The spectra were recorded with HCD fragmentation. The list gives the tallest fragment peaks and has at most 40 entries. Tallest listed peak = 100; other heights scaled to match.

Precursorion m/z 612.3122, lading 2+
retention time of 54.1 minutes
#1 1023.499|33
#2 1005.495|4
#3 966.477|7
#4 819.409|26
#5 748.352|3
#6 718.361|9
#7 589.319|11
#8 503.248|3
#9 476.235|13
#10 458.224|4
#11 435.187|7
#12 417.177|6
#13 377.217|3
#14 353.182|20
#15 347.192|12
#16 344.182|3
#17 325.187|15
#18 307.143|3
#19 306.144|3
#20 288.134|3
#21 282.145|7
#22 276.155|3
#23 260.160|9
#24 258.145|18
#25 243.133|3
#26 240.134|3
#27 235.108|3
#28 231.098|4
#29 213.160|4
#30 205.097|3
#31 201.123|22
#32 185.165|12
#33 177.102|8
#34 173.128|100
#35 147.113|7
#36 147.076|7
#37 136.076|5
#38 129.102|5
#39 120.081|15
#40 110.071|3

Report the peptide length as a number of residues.
Its length is 11 residues.

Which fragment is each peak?
147.113  y_1
276.155  y_2
347.192  y_3
476.235  y_4
589.319  y_5
718.361  y_6
819.409  y_7
966.477  y_8
1023.499  y_9
201.123  b_2
258.145  b_3
129.102  y_1-H2O
458.224  y_4-H2O
1005.495  y_9-H2O
503.248  y_9-H2O++
240.134  b_3-H2O
173.128  a_2
177.102  GF-CO internal
205.097  GF internal
231.098  TE internal
243.133  EI internal
288.134  GFT-H2O internal
306.144  GFT internal
344.182  TEI internal
435.187  GFTE internal
120.081  Imm-F

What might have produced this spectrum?
SLGFTEIEAEK
Match confidence: firm

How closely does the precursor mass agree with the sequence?
theoretical_mz=612.3113; error=+1.4 ppm.

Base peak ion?
Ion: a_2. m/z: 173.128. Corresponds to the first 2 residues (SL), charge 1+, minus CO.